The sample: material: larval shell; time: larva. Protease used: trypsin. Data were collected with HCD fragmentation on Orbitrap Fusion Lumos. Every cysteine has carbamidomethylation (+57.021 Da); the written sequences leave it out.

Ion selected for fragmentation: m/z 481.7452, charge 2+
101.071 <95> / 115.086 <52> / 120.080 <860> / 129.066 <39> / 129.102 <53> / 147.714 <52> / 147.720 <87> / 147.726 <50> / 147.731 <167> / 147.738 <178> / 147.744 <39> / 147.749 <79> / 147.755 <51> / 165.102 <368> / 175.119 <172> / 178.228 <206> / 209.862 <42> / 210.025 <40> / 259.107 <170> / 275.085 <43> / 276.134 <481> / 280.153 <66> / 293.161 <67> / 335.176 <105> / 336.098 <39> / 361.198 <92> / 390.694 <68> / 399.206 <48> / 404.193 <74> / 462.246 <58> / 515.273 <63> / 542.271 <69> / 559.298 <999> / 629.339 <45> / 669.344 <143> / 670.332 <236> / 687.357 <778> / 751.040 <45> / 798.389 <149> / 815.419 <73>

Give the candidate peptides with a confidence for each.
1) FQQPTWR - 99%

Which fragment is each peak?
175.119 = y1, 361.198 = y2, 462.246 = y3, 559.298 = y4, 280.153 = y4^2, 687.357 = y5, 815.419 = y6, 276.134 = b2, 404.193 = b3, 542.271 = y4-17, 669.344 = y5-18, 670.332 = y5-17, 335.176 = y5-18^2, 798.389 = y6-17, 399.206 = y6-18^2, 259.107 = b2-17, 101.071 = Imm-Q, 120.080 = Imm-F

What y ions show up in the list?
y1, y2, y3, y4, y5 and y6.

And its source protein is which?
Uncharacterized protein (A0A8W8MB13, Magallana gigas), residues 50 to 56; the same sequence is also encoded elsewhere (other genes: 1).

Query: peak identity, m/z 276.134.
mz=276.134; ion=b2; description=the first 2 residues (FQ), charge 1+